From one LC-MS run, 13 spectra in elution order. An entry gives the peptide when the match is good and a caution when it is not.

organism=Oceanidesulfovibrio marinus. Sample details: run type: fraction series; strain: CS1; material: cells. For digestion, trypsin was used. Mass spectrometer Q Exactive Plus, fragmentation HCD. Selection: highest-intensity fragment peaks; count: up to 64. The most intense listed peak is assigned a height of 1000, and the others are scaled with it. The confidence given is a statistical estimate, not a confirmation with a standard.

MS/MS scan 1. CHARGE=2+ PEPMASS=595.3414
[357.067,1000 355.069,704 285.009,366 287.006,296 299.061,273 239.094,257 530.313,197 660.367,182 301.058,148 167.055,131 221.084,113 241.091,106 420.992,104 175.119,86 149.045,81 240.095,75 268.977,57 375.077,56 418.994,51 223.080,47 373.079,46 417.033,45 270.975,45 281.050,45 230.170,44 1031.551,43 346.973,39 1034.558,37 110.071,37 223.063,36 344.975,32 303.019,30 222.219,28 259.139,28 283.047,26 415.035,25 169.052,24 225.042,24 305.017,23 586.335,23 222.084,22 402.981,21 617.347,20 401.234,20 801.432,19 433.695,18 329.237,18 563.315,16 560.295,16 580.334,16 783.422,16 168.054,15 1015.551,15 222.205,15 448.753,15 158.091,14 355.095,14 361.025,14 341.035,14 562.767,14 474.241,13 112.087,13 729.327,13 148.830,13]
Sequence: K[TMT6plex]GDSPSITR 25% / [TMT6plex]-KGDSPSITR 15%
What each peak is (best match): 112.087 -> R-NH3 immonium, 158.091 -> y1-NH3, 175.119 -> y1, 230.170 -> intact tag, 259.139 -> y2-NH3, 448.753 -> b7-H2O(2+), 530.313 -> b3, 586.335 -> precursor-H2O(2+), 617.347 -> b4, 660.367 -> y6, 783.422 -> b6-H2O, 801.432 -> b6, 1015.551 -> b8

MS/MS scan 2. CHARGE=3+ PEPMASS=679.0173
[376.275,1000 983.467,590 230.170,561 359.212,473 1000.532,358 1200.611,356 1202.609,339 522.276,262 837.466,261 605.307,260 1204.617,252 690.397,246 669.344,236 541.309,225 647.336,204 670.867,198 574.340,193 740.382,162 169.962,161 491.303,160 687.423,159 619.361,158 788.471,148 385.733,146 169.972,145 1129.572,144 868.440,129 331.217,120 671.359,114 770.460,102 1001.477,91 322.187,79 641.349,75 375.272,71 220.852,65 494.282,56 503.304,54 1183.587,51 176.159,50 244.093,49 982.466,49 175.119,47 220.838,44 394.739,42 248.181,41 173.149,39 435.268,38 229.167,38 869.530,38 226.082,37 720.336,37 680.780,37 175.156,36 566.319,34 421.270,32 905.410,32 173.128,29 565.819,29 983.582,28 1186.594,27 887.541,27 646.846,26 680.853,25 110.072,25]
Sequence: [TMT6plex]-TTAALTVNENADPSVM[Oxidation]R 90%
Termini: one end was not made by the enzyme
What each peak is: 175.119 -> y1, 230.170 -> intact tag, 331.217 -> b1, 503.304 -> b3, 541.309 -> y5-CH4SO, 574.340 -> b4, 605.307 -> y5, 687.423 -> b5, 720.336 -> y6, 770.460 -> b6-H2O, 788.471 -> b6, 869.530 -> b7-H2O, 887.541 -> b7, 905.410 -> y8, 983.582 -> b8-H2O

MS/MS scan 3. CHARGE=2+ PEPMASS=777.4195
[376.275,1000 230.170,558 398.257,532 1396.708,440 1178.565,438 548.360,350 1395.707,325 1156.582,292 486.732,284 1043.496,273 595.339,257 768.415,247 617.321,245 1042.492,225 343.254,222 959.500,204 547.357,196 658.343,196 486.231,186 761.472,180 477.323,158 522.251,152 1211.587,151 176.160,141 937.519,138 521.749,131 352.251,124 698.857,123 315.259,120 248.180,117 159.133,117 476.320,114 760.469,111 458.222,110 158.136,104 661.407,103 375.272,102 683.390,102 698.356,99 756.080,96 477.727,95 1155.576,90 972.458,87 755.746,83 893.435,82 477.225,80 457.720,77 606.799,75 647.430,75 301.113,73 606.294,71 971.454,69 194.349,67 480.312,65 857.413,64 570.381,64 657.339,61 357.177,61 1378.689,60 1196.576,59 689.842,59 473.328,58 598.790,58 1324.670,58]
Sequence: [TMT6plex]-IHDFEGIDK[TMT6plex] with a sodium ion in place of a proton (+21.982 Da) (unlocalised) 90%
What each peak is: 230.170 -> intact tag, 315.259 -> a1, 343.254 -> b1, 376.275 -> y1, 480.312 -> b2, 595.339 -> b3, 606.294 -> y8(2+), 606.799 -> y8(2+) 13C, 661.407 -> y4, 768.415 -> precursor-H2O(2+), 893.435 -> b5, 959.500 -> y6, 1178.565 -> b8, 1211.587 -> y8

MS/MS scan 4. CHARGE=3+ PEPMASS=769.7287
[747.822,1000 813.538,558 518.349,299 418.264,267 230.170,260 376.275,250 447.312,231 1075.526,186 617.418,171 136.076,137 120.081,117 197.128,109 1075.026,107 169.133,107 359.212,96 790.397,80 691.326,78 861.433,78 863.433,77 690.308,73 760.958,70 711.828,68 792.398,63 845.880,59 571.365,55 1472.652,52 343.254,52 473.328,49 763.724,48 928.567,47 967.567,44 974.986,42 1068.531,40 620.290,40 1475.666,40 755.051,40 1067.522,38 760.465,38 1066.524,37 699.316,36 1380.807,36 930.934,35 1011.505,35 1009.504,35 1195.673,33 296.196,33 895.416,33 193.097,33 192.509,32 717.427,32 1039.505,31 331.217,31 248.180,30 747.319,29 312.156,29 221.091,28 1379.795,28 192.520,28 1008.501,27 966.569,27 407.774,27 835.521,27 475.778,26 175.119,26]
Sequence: not identified

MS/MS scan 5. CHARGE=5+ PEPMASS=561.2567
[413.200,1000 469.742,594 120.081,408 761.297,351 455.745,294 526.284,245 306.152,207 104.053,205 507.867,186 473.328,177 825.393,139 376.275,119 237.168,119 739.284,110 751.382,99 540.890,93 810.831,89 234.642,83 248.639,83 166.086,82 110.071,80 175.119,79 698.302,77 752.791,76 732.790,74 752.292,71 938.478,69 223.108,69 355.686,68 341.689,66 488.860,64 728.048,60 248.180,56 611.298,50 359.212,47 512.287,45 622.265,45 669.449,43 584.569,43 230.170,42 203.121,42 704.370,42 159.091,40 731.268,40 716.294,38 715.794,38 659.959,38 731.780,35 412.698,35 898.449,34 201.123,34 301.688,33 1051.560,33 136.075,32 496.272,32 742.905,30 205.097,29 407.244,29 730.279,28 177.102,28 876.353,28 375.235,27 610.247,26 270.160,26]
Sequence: [TMT6plex]-EHDVDILMVGGGMGNC[Carbamidomethyl]GAAFETVR + a calcium ion in place of two protons (+37.947 Da) (site open) 90%
What each peak is: 104.053 -> M immonium, 110.071 -> H immonium, 120.081 -> F immonium, 175.119 -> y1, 201.123 -> int(TV), 230.170 -> intact tag, 248.639 -> b2(2+), 306.152 -> b3(2+), 355.686 -> b4(2+), 359.212 -> b1, 375.235 -> y3, 413.200 -> b5(2+), 469.742 -> b6(2+), 496.272 -> b2, 526.284 -> b7(2+), 610.247 -> y11(2+), 611.298 -> b3, 732.790 -> y14(2+), 752.292 -> y15-H2O(2+), 752.791 -> y15-NH3(2+), 761.297 -> y15(2+), 810.831 -> y16(2+), 825.393 -> b5, 876.353 -> y17(2+), 938.478 -> b6, 1051.560 -> b7

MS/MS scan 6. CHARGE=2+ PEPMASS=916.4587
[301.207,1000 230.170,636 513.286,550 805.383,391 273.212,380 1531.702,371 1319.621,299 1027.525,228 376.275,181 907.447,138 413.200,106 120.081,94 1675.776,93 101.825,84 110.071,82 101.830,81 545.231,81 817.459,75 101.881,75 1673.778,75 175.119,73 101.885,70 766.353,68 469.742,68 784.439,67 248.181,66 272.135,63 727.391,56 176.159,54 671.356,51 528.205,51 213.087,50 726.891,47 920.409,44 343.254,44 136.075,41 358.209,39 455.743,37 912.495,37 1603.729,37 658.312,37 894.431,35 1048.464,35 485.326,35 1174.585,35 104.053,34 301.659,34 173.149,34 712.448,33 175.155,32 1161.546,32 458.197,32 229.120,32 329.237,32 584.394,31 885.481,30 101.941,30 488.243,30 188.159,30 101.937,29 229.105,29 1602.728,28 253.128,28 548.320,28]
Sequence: [TMT6plex]-APDGTLQDFLSGEN[Ammonia-loss]R 70%
What each peak is: 120.081 -> F immonium, 175.119 -> y1, 213.087 -> int(PD), 230.170 -> intact tag, 272.135 -> y2, 273.212 -> a1, 301.207 -> b1, 458.197 -> y4, 513.286 -> b3, 528.205 -> y5-NH3, 545.231 -> y5, 658.312 -> y6, 671.356 -> b5, 766.353 -> y14(2+), 784.439 -> b6, 805.383 -> y7, 907.447 -> precursor-H2O(2+), 912.495 -> b7, 920.409 -> y8, 1027.525 -> b8, 1048.464 -> y9, 1161.546 -> y10, 1174.585 -> b9, 1319.621 -> y12, 1531.702 -> y14

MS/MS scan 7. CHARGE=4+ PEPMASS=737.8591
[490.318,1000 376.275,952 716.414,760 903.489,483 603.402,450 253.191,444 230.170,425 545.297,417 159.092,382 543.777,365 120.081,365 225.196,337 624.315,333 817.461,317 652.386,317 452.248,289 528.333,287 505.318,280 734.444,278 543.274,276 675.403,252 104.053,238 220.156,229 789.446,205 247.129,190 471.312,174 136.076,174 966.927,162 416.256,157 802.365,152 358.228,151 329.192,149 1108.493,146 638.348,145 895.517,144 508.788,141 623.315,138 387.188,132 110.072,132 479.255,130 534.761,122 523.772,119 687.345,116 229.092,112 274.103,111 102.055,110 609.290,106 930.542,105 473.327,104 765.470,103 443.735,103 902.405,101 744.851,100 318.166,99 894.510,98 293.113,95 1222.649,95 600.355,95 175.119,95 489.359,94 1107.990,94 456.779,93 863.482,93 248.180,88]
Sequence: [TMT6plex]-QLGFNNIEEADDGSTGWEMLNK[TMT6plex] and a sodium ion in place of a proton (+21.982 Da), position not fixed by the fragments 90%
What each peak is: 102.055 -> E immonium, 104.053 -> M immonium, 120.081 -> F immonium, 159.092 -> W immonium, 229.092 -> int(NN), 230.170 -> intact tag, 358.228 -> b1, 376.275 -> y1, 471.312 -> b2, 490.318 -> y2, 528.333 -> b3, 603.402 -> y3, 675.403 -> b4, 734.444 -> y4, 744.851 -> y11(2+), 789.446 -> b5, 802.365 -> y12(2+), 863.482 -> y5, 902.405 -> y14(2+), 903.489 -> b6, 966.927 -> y15(2+)

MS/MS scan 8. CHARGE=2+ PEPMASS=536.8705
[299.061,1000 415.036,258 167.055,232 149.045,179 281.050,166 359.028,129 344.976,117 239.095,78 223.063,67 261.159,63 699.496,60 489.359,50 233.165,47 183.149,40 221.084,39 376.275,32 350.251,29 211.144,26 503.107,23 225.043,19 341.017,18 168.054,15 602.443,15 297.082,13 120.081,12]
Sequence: IFLPIIK[TMT6plex] 90%
What each peak is: 120.081 -> F immonium, 233.165 -> a2, 261.159 -> b2, 350.251 -> y4(2+), 376.275 -> y1, 489.359 -> y2, 602.443 -> y3, 699.496 -> y4

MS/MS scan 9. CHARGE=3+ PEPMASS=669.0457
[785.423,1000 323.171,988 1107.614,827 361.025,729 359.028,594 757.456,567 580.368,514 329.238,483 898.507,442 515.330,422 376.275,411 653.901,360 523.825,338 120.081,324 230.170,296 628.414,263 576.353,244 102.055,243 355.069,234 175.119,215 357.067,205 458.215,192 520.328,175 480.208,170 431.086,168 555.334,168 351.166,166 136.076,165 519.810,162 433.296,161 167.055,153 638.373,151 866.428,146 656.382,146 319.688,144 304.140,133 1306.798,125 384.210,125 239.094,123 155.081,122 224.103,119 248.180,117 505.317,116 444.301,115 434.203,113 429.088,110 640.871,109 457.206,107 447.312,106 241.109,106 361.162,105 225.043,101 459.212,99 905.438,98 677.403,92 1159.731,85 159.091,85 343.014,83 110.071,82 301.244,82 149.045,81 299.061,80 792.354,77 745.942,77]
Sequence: [TMT6plex]-VPETELPD[Dehydrated]GVEIGAVLR 85%
What each peak is: 102.055 -> E immonium, 175.119 -> y1, 230.170 -> intact tag, 301.244 -> a1, 329.238 -> b1, 351.166 -> int(PD[Dehydrated]GV), 480.208 -> int(PD[Dehydrated]GVE), 515.330 -> y5, 555.334 -> b3, 628.414 -> y6, 638.373 -> b4-H2O, 656.382 -> b4, 757.456 -> y7, 785.423 -> b5, 898.507 -> b6, 1107.614 -> y11

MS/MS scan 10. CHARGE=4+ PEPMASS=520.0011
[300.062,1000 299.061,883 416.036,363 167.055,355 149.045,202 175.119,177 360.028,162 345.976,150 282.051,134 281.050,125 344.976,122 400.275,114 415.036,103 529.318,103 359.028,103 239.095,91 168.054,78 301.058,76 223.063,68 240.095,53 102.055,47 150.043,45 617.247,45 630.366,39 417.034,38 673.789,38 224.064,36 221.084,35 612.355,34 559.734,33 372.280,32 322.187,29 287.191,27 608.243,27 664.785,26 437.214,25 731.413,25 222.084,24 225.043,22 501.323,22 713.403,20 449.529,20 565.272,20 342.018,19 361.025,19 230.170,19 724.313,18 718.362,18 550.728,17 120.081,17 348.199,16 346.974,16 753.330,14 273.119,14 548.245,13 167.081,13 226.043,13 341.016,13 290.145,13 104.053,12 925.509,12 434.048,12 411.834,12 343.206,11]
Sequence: [TMT6plex]-GLETTLDVVEGMQFDR, carrying a calcium ion in place of two protons (+37.947 Da) at an undetermined site 90%
What each peak is: 102.055 -> E immonium, 104.053 -> M immonium, 120.081 -> F immonium, 175.119 -> y1, 230.170 -> intact tag, 273.119 -> y2-NH3, 287.191 -> b1, 290.145 -> y2, 372.280 -> a2, 400.275 -> b2, 437.214 -> y3, 501.323 -> a3, 529.318 -> b3, 548.245 -> y4-NH3, 550.728 -> y9-H2O(2+), 559.734 -> y9(2+), 565.272 -> y4, 608.243 -> y10-H2O(2+), 612.355 -> b4-H2O, 617.247 -> y10(2+), 630.366 -> b4, 664.785 -> y11-H2O(2+), 673.789 -> y11(2+), 713.403 -> b5-H2O, 724.313 -> y12(2+), 731.413 -> b5, 753.330 -> y6

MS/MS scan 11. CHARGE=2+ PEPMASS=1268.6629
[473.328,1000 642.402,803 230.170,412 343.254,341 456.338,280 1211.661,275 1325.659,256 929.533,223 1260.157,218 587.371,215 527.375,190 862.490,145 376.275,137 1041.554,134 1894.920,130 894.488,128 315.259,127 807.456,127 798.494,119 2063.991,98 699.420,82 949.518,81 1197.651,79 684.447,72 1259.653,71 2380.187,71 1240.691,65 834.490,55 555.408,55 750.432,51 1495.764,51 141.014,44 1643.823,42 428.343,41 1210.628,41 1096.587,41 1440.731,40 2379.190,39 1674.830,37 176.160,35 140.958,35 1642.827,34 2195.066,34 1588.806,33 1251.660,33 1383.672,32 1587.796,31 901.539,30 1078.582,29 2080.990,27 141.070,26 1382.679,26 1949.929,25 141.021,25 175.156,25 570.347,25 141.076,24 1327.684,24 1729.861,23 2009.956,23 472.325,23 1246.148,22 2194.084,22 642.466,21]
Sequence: [TMT6plex]-LLADGYSFNDGLFSGYNPK[TMT6plex] 99%
Termini: one end was not made by the enzyme
What each peak is: 230.170 -> intact tag, 315.259 -> a1, 343.254 -> b1, 376.275 -> y1, 428.343 -> a2, 456.338 -> b2, 473.328 -> y2, 527.375 -> b3, 570.347 -> y3-NH3, 587.371 -> y3, 642.402 -> b4, 699.420 -> b5, 750.432 -> y4, 807.456 -> y5, 834.490 -> a6, 862.490 -> b6, 894.488 -> y6, 949.518 -> b7, 1041.554 -> y7, 1078.582 -> b8-H2O, 1096.587 -> b8, 1210.628 -> b9, 1211.661 -> y9, 1259.653 -> precursor-H2O(2+), 1260.157 -> precursor-NH3(2+), 1325.659 -> b10, 1382.679 -> b11, 1383.672 -> b11 13C, 1440.731 -> y11, 1495.764 -> b12, 1587.796 -> y12, 1588.806 -> y12 13C, 1642.827 -> b13, 1643.823 -> b13 13C, 1674.830 -> y13, 1729.861 -> b14, 1894.920 -> y15, 2009.956 -> y16, 2063.991 -> b17, 2080.990 -> y17

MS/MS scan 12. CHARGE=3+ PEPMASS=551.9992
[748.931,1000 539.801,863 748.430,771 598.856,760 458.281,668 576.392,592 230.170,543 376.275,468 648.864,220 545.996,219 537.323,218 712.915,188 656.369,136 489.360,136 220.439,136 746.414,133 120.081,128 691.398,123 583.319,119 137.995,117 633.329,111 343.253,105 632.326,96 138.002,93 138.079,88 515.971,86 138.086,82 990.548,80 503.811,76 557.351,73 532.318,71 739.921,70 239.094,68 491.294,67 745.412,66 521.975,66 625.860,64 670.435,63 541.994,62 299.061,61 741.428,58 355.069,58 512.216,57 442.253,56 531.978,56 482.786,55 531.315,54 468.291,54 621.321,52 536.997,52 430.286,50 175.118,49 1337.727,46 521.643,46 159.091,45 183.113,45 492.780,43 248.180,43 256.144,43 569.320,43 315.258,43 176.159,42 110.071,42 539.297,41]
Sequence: [TMT6plex]-LDVLTGLDSIK[TMT6plex] + a sodium ion in place of a proton (+21.982 Da) (site open) 90%
What each peak is: 230.170 -> intact tag, 315.258 -> a1, 343.253 -> b1, 376.275 -> y1, 430.286 -> a2, 442.253 -> y6(2+), 458.281 -> b2, 489.360 -> y2, 492.780 -> y7(2+), 545.996 -> precursor-H2O(3+), 557.351 -> b3, 576.392 -> y3, 598.856 -> y9(2+), 656.369 -> y10(2+), 670.435 -> b4

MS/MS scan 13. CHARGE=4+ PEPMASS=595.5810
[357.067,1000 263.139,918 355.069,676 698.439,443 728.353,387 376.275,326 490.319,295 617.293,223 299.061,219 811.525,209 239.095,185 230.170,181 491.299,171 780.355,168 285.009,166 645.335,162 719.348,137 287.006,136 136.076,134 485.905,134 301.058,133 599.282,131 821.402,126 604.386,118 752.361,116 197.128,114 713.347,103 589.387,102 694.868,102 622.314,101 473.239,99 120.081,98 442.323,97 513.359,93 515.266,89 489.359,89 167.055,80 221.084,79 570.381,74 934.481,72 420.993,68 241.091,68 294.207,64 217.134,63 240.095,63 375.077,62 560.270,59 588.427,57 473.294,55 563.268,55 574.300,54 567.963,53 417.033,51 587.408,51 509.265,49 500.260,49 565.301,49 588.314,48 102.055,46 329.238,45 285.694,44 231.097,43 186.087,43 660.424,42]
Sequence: no reliable match